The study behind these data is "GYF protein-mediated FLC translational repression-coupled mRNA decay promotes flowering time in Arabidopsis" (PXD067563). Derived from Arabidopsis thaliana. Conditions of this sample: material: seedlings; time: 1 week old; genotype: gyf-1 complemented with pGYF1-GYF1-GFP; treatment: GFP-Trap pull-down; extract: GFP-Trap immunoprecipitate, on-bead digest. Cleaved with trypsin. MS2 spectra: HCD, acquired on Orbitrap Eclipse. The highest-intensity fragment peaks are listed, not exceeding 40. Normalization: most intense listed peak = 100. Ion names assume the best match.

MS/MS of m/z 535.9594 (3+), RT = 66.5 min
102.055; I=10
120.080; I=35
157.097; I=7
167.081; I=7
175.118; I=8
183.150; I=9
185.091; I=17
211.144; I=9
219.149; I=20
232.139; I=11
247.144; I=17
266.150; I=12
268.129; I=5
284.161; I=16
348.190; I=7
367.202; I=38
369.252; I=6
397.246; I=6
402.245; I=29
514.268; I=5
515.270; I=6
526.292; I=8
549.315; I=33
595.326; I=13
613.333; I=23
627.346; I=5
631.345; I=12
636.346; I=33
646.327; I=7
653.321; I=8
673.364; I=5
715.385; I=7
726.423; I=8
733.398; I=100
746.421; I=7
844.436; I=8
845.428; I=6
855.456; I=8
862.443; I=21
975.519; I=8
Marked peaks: 175.12: y1 +R | 232.14: y2 +G | 402.25: y4 +GI | 549.32: y5 +F | 636.35: y6 +S | 733.40: y7 +P | 367.20: y7^2+ | 862.44: y8 +E | 975.52: y9 +I | 247.14: b2 +VF | 348.19: b3 +T | 631.35: b6 +PSV | 715.39: y7-18 | 844.44: y8-18 | 514.27: b5-18 | 613.33: b6-18 | 726.42: b7-18 | 855.46: b8-18 | 219.15: a2 | 157.10: int PS-28 | 167.08: int PS-18 | 185.09: int PS | 266.15: int PSV-18 | 284.16: int PSV | 397.25: int PSVI | 102.06: immonium E | 120.08: immonium F
Candidate sequences:
#1 VFTPSVIEPSFGIGR [99%]
Modifications: none | Molecular formula: C75H116N18O21 | Share of listed intensity explained: 84% | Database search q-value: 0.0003 | Precursor neutral mass: 1604.856 Da | Order taken from the database: V1-F2, P4-V6, G12-I13